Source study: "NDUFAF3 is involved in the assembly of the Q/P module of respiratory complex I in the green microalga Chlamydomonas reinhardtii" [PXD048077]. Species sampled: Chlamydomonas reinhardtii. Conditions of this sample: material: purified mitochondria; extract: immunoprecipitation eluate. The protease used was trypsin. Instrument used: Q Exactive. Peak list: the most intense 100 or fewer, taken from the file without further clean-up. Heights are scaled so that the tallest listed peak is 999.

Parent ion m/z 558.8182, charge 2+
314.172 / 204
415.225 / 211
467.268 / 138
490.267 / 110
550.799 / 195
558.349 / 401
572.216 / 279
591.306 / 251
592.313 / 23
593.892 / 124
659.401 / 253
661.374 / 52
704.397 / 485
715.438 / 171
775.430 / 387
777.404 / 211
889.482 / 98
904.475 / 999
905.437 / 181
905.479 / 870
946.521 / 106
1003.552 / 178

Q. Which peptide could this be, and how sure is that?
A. IVEALTSQAGK
How sure: high, 99%
Runners-up: n/a

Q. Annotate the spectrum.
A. 490.267 -> y5, 591.306 -> y6, 704.397 -> y7, 775.430 -> y8, 904.475 -> y9, 1003.552 -> y10, 314.172 -> internal EAL, 592.313 -> y6 isotope, 905.479 -> y9 isotope

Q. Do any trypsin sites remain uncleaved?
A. The peptide contains none.

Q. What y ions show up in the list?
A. y5, y6, y7, y8, y9 and y10.

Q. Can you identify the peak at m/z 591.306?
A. The annotation at m/z 591.306 is y6, which stands for the last 6 residues (TSQAGK), charge 1+.